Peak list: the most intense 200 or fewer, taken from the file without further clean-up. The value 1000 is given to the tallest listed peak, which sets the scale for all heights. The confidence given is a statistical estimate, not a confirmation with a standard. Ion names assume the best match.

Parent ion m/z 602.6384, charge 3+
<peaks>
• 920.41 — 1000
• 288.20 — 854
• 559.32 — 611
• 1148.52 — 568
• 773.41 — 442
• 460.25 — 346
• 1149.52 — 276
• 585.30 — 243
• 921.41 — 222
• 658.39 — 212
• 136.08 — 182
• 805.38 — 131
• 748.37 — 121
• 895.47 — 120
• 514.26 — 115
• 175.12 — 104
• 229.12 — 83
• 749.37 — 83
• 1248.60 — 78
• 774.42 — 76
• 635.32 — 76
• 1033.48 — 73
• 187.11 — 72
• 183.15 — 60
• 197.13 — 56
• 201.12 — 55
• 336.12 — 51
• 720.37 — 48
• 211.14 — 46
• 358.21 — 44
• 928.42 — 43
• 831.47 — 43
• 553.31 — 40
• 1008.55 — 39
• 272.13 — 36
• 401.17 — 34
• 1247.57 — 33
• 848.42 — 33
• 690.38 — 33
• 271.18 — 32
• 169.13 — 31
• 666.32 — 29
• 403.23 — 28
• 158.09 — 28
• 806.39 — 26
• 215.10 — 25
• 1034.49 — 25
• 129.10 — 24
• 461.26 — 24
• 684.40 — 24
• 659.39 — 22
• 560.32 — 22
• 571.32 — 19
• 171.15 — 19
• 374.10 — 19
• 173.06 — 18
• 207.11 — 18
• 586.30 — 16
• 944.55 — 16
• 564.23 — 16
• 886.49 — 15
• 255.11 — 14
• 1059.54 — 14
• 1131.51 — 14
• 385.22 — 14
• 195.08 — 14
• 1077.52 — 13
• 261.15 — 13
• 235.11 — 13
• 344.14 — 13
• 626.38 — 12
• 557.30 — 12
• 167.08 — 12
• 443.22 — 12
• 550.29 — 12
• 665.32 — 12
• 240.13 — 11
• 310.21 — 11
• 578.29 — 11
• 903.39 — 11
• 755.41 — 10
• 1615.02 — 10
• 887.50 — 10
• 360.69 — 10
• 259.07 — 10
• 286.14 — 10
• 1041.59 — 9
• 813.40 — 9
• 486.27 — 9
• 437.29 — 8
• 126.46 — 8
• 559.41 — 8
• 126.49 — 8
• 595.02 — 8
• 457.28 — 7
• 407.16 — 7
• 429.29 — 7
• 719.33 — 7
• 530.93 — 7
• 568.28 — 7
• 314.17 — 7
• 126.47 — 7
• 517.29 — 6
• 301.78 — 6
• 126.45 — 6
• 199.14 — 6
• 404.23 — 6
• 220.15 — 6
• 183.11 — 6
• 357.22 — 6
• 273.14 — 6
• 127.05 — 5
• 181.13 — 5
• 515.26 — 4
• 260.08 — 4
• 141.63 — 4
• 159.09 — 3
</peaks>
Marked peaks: 175.12 -> y1 +R, 288.20 -> y2 +L, 403.23 -> y3 +D, 460.25 -> y4 +G, 559.32 -> y5 +V, 658.39 -> y6 +V, 773.41 -> y7 +D, 886.49 -> y8 +I, 385.22 -> b3 +DRI, 514.26 -> b4 +E, 585.30 -> b5 +A, 805.38 -> b7 +YG, 920.41 -> b8 +D, 1148.52 -> b10 +ID, 158.09 -> y1-NH3, 271.18 -> y2-NH3, 443.22 -> y4-NH3, 755.41 -> y7-H2O, 255.11 -> b2-NH3, 568.28 -> b5-NH3, 903.39 -> b8-NH3, 665.32 -> b12-NH3++, 486.27 -> a4, 557.30 -> a5, 171.15 -> int VV-CO, 173.06 -> int GD, 187.11 -> int DV-CO, 199.14 -> int VV, 201.12 -> int DI-CO, 207.11 -> int AY-CO, 215.10 -> int DV, 229.12 -> int DI, 235.11 -> int AY, 286.14 -> int GDI, 314.17 -> int IEA, 336.12 -> int YGD, 344.14 -> int DID, 401.17 -> int GDID, 407.16 -> int AYGD, 136.08 -> imm. Y, 461.26 -> y4 isotope, 515.26 -> b4 isotope, 560.32 -> y5 isotope, 586.30 -> b5 isotope, 659.39 -> y6 isotope, 774.42 -> y7 isotope, 806.39 -> b7 isotope, 887.50 -> y8 isotope, 921.41 -> b8 isotope, 1149.52 -> b10 isotope
Interpretation: DRIEAYGDIDVVGDLR [very strong, 99%]
Mods: none
Monoisotopic mass: 1804.8955 Da
Mass error: -1.2 ppm
Intensity explained: 79%
Bonds covered: 12 of 15
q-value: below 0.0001
Source protein: Polymer-forming cytoskeletal protein (SMACR_00158, A0A8S8ZL50)
Organism: Sordaria macrospora
Observed mass: 1804.893 Da

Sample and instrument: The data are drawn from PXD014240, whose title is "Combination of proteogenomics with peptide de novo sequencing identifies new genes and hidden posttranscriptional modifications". Organism: Sordaria macrospora. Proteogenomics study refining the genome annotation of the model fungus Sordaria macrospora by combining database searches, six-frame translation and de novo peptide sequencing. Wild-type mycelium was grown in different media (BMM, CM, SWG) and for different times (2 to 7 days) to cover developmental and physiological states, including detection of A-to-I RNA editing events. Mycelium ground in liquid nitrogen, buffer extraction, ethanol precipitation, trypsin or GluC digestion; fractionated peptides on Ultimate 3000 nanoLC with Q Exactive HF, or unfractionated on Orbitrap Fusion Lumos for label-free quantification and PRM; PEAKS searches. Sample conditions: strain: R19027 (wild type); genotype: wild type; genome: PRJNA391581; material: mycelium; time: 7 days; medium: BMM liquid medium; method: trypsin digestion, pH 8. Proteins were digested with trypsin.